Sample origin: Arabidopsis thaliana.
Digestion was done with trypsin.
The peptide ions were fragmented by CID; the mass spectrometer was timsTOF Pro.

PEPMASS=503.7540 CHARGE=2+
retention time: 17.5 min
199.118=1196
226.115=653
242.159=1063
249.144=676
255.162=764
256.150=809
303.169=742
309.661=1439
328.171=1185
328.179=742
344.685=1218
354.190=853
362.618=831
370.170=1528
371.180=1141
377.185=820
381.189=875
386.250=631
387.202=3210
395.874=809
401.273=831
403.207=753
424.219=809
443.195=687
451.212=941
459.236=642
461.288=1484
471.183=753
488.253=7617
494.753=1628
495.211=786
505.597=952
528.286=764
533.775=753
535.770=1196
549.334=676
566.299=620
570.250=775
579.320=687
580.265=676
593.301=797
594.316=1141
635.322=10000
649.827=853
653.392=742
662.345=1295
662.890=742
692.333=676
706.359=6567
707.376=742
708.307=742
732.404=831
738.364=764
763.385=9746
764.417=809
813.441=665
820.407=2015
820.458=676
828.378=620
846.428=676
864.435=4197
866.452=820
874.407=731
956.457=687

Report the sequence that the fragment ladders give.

The precursor at m/z 503.7540 with charge 2+ has a neutral mass of 1005.493 Da.

y series, reading in from the C-terminus, initial value water plus a proton (19.018):
y(n) 387.202: +368.184 = an unread stretch
y(n) 488.253: +101.051 = T
y(n) 635.322: +147.069 = F
y(n) 706.359: +71.037 = A
y(n) 763.385: +57.026 = G
y(n) 864.435: +101.050 = T
Intact peptide (MH+) less the final y ion: 142.07 = possibly A + A

Sequence with mass gaps: [142.07]TGAFT[368.184].

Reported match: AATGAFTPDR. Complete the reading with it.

The gap of 142.07 is AA, calculated 142.074.
The gap of 368.184 is PDR, calculated 368.181.
Whole peptide: calculated 1005.488 Da, measured 1005.493.

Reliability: confident
Peak identities:
- y6-H2O++, 344.685
- y3-NH3, 370.170
- TGAF internal, 377.185
- y3, 387.202
- y9-H2O++, 459.236
- y4, 488.253
- prec-H2O++, 494.753
- y5, 635.322
- y6, 706.359
- y7, 763.385
- y8-H2O, 846.428
- y8, 864.435